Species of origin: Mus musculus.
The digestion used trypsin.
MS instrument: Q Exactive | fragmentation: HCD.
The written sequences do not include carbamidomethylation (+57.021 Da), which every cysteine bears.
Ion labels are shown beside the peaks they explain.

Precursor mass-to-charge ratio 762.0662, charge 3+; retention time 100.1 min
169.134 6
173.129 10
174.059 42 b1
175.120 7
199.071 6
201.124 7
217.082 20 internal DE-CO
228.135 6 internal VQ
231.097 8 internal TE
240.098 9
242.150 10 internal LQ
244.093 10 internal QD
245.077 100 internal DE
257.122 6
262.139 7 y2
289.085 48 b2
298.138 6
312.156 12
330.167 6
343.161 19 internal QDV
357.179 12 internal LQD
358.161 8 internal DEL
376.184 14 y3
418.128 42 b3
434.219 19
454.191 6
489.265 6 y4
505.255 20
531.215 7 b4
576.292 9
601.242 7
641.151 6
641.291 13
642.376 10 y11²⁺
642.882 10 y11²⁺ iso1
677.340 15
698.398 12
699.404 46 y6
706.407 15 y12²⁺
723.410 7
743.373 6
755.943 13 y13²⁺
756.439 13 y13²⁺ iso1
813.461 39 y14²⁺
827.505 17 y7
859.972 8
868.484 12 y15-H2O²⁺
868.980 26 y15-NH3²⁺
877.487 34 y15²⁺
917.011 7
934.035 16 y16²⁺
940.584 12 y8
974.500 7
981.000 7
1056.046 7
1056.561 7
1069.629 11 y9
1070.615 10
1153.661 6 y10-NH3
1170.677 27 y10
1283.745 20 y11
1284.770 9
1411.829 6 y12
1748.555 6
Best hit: [Acetyl]-MDELQDVQLTEIKPLLNDK [very strong, 99%]
Modified residues: acetylation on the N-terminus | Elemental formula: C99H166N24O35S | Theoretical neutral mass: 2283.1668 Da | Error: +4.4 ppm | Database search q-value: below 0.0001 | From protein: Protein NDRG3 (Ndrg3, Q9QYF9) | Species: Mus musculus | Measured neutral mass: 2283.177 Da | Order not shown by the fragments: P14-L15, D18-K19